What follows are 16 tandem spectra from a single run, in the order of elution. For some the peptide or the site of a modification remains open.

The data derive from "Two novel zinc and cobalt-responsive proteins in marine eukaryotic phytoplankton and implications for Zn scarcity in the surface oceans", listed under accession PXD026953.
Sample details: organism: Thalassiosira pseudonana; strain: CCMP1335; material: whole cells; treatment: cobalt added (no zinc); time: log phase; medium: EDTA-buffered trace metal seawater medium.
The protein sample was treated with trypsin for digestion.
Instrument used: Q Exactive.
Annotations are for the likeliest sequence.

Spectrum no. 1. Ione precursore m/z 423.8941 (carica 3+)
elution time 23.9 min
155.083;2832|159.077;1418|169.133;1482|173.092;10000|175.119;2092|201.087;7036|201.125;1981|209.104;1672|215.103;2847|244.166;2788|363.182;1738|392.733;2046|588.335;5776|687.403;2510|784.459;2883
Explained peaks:
m/z 244.166: y2 +PK
m/z 588.335: y5 +ESK
m/z 687.403: y6 +V
m/z 784.459: y7 +P
m/z 392.733: y7++
m/z 201.087: b2 +AE
m/z 173.092: a2
m/z 215.103: internal VD
Top candidate: AEVDAPVESKPK (0.90)

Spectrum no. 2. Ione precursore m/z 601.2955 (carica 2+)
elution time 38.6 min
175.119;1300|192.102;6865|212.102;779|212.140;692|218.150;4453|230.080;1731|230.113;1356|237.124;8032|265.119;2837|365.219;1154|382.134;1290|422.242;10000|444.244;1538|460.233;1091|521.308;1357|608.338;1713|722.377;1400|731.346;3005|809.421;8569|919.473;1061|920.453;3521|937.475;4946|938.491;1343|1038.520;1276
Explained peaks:
m/z 218.150: y2 +AK
m/z 365.219: y3 +F
m/z 422.242: y4 +G
m/z 521.308: y5 +V
m/z 608.338: y6 +S
m/z 722.377: y7 +N
m/z 809.421: y8 +S
m/z 937.475: y9 +Q
m/z 1038.520: y10 +T
m/z 265.119: b2 +YT
m/z 919.473: y9-H2O
m/z 920.453: y9-NH3
m/z 460.233: y9-H2O++
m/z 237.124: a2
m/z 212.102: internal TQ-H2O
m/z 230.113: internal TQ
Top candidate: YTQSNSVGFAK (0.99)

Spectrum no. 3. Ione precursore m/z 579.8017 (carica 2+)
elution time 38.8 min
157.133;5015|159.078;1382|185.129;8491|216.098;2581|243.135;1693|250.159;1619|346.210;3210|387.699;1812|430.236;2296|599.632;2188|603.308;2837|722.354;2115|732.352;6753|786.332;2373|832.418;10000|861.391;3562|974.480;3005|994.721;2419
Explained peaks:
m/z 346.210: y3 +AQK
m/z 603.308: y5 +EQ
m/z 732.352: y6 +E
m/z 861.391: y7 +E
m/z 974.480: y8 +L
m/z 185.129: b2 +LA
m/z 157.133: a2
m/z 243.135: internal LE
Top candidate: LALEEEQAQK (0.99)

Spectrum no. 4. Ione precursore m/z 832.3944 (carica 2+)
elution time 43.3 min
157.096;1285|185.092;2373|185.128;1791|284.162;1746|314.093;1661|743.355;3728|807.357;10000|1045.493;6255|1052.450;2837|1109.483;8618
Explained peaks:
m/z 807.357: y7
m/z 1052.450: y10 +SSA
m/z 1109.483: y11 +G
m/z 185.128: b2 +LA
m/z 743.355: y7-CH4SO
m/z 157.096: internal VG
m/z 185.092: internal SP
m/z 284.162: internal PSV
Top candidate: LASPSVGSSAPDDSVM(ox)K (0.90)

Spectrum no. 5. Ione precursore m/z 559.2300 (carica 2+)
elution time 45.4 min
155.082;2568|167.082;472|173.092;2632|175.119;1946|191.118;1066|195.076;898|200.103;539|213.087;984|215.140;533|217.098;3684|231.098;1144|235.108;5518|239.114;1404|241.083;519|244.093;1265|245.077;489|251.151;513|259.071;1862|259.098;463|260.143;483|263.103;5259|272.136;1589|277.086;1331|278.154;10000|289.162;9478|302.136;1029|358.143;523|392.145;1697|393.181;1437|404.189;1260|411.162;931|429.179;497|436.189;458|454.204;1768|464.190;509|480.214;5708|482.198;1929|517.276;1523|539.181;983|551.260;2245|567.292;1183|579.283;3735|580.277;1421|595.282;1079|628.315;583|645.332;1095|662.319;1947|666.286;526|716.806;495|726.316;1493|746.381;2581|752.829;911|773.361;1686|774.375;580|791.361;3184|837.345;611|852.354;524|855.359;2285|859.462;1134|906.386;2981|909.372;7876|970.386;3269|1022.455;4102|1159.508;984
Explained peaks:
m/z 278.154: y2 +MK
m/z 393.181: y3 +D
m/z 480.214: y4 +S
m/z 579.283: y5 +V
m/z 726.316: y6 +M(ox)
m/z 855.359: y7 +E
m/z 970.386: y8 +D
m/z 263.103: b2 +FD
m/z 392.145: b3 +E
m/z 539.181: b4 +M(ox)
m/z 260.143: y2-H2O
m/z 662.319: y6-CH4SO
m/z 791.361: y7-CH4SO
m/z 837.345: y7-H2O
m/z 906.386: y8-CH4SO
m/z 235.108: a2
m/z 302.136: internal VSD
Top candidate: FDEM(ox)VSDMK (0.99)

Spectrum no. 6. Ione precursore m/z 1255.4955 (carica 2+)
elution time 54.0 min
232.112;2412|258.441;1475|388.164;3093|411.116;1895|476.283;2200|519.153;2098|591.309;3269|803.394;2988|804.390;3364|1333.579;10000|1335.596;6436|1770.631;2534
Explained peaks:
m/z 476.283: y4
m/z 591.309: y5 +D
m/z 803.394: y7 +PD
m/z 1333.579: y12
m/z 388.164: b3 +C(cam)VQ
m/z 232.112: a2
m/z 519.153: internal QDC(cam)D
Top candidate: C(cam)VQDC(cam)DVAGGDPC(cam)DGTPDDLSTR (0.60) or another sequence or form (0.40)

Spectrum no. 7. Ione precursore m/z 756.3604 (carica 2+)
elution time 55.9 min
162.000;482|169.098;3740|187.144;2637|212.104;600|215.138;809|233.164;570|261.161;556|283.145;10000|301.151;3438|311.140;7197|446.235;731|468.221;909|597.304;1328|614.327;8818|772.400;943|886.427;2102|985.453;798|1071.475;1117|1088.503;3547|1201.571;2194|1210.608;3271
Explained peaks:
m/z 446.235: y4
m/z 614.327: y6 +PA
m/z 772.400: y8 +GT
m/z 886.427: y9 +N
m/z 1088.503: y11 +SD
m/z 1201.571: y12 +L
m/z 311.140: b2 +YF
m/z 597.304: y6-NH3
m/z 1071.475: y11-NH3
m/z 283.145: a2
m/z 169.098: internal PA
m/z 233.164: internal FL-CO
m/z 261.161: internal FL
m/z 468.221: internal PANNA
Top candidate: YFLSDNGTPANNAK (0.90)

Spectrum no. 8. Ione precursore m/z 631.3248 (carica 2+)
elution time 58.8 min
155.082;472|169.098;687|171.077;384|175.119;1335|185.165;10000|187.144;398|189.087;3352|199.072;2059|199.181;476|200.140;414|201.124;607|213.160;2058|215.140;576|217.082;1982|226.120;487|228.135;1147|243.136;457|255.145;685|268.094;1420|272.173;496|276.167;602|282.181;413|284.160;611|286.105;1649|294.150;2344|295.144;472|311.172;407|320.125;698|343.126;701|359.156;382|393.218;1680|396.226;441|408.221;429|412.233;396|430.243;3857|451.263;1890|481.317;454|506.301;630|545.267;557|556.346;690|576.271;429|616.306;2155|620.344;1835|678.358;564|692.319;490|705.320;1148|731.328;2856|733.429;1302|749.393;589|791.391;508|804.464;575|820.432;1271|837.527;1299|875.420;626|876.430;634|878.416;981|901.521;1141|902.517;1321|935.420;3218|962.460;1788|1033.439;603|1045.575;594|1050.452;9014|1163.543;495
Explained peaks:
m/z 294.150: y2 +M(ox)K
m/z 393.218: y3 +V
m/z 506.301: y4 +I
m/z 620.344: y5 +N
m/z 733.429: y6 +L
m/z 804.464: y7 +A
m/z 901.521: y8 +P
m/z 451.263: y8++
m/z 1045.575: y10 +SG
m/z 217.082: b2 +DT
m/z 556.346: y5-CH4SO
m/z 199.072: b2-H2O
m/z 286.105: b3-H2O
m/z 343.126: b4-H2O
m/z 189.087: a2
m/z 226.120: internal GPA
m/z 282.181: internal PAL
m/z 396.226: internal PALN
Top candidate: DTSGPALNIVM(ox)K (0.99)

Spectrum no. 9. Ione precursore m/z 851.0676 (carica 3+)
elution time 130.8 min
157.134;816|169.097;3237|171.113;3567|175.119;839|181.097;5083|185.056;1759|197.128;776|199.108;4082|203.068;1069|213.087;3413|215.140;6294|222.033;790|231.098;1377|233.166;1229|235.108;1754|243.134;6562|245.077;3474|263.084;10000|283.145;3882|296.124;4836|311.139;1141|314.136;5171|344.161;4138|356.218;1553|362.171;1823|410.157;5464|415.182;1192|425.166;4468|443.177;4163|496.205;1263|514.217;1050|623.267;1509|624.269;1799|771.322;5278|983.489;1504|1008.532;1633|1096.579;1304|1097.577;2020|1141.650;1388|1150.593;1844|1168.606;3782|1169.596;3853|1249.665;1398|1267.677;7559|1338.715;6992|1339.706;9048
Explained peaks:
m/z 263.084: y2 +DE
m/z 410.157: y3 +F
m/z 771.322: y6 +PTY
m/z 243.134: b2 +EL
m/z 356.218: b3 +L
m/z 1097.577: b9
m/z 1168.606: b10 +A
m/z 1267.677: b11 +V
m/z 1338.715: b12 +A
m/z 245.077: y2-H2O
m/z 1150.593: b10-H2O
m/z 1249.665: b11-H2O
m/z 215.140: a2
m/z 169.097: internal AP
m/z 171.113: internal AV
m/z 181.097: internal PT-H2O
m/z 199.108: internal PT
m/z 213.087: internal PD
m/z 231.098: internal TE
m/z 283.145: internal YF-CO
m/z 296.124: internal PDT-H2O
m/z 311.139: internal YF
m/z 314.136: internal PDT
m/z 344.161: internal PTY-H2O
m/z 362.171: internal PTY
m/z 443.177: internal PDTE
m/z 624.269: internal PTYFD
Top candidate: ELLFLDQHTAVAPDTEPTYFDE (0.90)

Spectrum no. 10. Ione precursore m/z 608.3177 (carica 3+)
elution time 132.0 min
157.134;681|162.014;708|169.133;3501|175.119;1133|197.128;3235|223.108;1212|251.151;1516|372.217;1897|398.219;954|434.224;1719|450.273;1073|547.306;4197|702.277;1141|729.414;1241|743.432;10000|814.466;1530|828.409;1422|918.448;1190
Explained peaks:
m/z 434.224: y4
m/z 547.306: y5 +I
m/z 743.432: y7 +PV
m/z 372.217: y7++
m/z 814.466: y8 +A
m/z 251.151: b2 +IH
m/z 398.219: b3 +F
m/z 828.409: b7-H2O
m/z 169.133: internal PV-CO
m/z 197.128: internal PV
Top candidate: IHFM(ox)LTSYAPVISAEK (0.90)

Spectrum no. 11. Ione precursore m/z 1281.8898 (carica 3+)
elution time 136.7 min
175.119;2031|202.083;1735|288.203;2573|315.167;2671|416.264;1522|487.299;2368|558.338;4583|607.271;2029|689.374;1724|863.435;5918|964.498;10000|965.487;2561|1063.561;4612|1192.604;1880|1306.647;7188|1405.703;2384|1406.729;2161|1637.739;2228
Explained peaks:
m/z 175.119: y1 +R
m/z 288.203: y2 +L
m/z 416.264: y3 +Q
m/z 487.299: y4 +A
m/z 558.338: y5 +A
m/z 689.374: y6 +M
m/z 863.435: y8 +SS
m/z 964.498: y9 +T
m/z 1063.561: y10 +V
m/z 1192.604: y11 +E
m/z 1306.647: y12 +N
m/z 1405.703: y13 +V
m/z 202.083: b2 +SN
m/z 315.167: b3 +L
m/z 607.271: b5 +YE
Top candidate: SNLYEYGQYNGVADASDC(cam)AEAC(cam)VNEVTSSMAAQLR (0.90)

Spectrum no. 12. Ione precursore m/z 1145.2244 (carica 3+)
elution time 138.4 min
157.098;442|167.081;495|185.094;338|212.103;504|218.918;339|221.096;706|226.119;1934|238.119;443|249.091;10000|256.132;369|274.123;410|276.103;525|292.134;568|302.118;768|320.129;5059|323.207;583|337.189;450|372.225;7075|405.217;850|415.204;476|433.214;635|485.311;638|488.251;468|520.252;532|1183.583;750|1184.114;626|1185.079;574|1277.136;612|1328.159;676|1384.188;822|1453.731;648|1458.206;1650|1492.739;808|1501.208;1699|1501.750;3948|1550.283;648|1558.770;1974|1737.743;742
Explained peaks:
m/z 372.225: y3 +PQK
m/z 485.311: y4 +L
m/z 1384.188: y25++
m/z 249.091: b2 +M(ox)T
m/z 320.129: b3 +A
m/z 433.214: b4 +I
m/z 520.252: b5 +S
m/z 1492.739: y27-NH3++
m/z 185.094: b2-CH4SO
m/z 256.132: b3-CH4SO
m/z 302.118: b3-H2O
m/z 415.204: b4-H2O
m/z 221.096: a2
m/z 292.134: a3
m/z 405.217: a4
m/z 226.119: internal PQ
m/z 323.207: internal PPK
Top candidate: M(ox)TAISFNTWADALNGPPKPVEDATFEELPQK (0.90)

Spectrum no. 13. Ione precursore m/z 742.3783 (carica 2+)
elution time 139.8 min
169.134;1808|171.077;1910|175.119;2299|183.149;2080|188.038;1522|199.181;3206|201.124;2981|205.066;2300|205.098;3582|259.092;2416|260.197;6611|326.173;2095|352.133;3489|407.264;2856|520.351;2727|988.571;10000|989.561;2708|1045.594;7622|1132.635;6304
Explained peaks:
m/z 260.197: y2 +IK
m/z 407.264: y3 +F
m/z 520.351: y4 +L
m/z 988.571: y8
m/z 1045.594: y9 +G
m/z 1132.635: y10 +S
m/z 205.098: b2 +FG
m/z 352.133: b3 +M(ox)
m/z 205.066: internal GM(ox)
m/z 259.092: internal EE
Top candidate: FGM(ox)SGPLEELFIK (0.99)

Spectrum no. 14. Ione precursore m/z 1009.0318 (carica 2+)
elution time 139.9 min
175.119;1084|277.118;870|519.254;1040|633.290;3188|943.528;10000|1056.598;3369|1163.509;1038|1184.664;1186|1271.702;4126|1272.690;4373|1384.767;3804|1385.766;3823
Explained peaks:
m/z 175.119: y1 +R
m/z 519.254: y4 +TEN
m/z 943.528: y8
m/z 1056.598: y9 +I
m/z 1184.664: y10 +Q
m/z 1271.702: y11 +S
m/z 1384.767: y12 +L
m/z 633.290: b6
m/z 277.118: internal FE
m/z 1385.766: y12 iso1
Top candidate: AAFEDVLSQIPITITENR (0.90)

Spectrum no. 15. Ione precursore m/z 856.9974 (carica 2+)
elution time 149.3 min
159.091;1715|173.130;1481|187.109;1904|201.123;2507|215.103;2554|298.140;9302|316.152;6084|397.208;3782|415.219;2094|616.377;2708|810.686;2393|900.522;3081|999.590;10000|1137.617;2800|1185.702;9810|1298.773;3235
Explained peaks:
m/z 616.377: y6
m/z 900.522: y9 +NAV
m/z 999.590: y10 +V
m/z 1185.702: y12 +SV
m/z 1298.773: y13 +L
m/z 215.103: b2 +DV
m/z 316.152: b3 +T
m/z 415.219: b4 +V
m/z 298.140: b3-H2O
m/z 397.208: b4-H2O
m/z 1137.617: b12-NH3
m/z 187.109: a2
m/z 173.130: internal VT-CO
m/z 201.123: internal VT
Top candidate: DVTVLSVVNAVGSLIAR (0.90)

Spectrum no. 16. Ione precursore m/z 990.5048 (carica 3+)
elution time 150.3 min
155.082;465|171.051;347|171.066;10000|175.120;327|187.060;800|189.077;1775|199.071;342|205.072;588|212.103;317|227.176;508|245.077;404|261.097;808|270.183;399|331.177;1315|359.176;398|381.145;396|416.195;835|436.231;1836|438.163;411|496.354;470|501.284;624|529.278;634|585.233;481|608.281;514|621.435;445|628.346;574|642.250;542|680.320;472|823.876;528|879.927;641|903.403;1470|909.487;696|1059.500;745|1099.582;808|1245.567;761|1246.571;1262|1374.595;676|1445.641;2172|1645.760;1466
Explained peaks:
m/z 175.120: y1 +R
m/z 436.231: y3 +NF
m/z 608.281: y5 +GD
m/z 903.403: y8 +SHA
m/z 1059.500: y10 +GV
m/z 1245.567: y12 +GE
m/z 1374.595: y13 +E
m/z 1445.641: y14 +A
m/z 1645.760: y16 +SI
m/z 879.927: y17++ +L
m/z 245.077: b2 +ED
m/z 381.145: b4-H2O
m/z 438.163: b5-H2O
m/z 585.233: b6-H2O
m/z 642.250: b7-H2O
m/z 212.103: internal PGG
m/z 270.183: internal GIV
m/z 416.195: internal PGGFG
m/z 529.278: internal PGGFGI
Top candidate: EDPGGFGIVLLLLSIAEGEGVSHAGDNFR (0.90)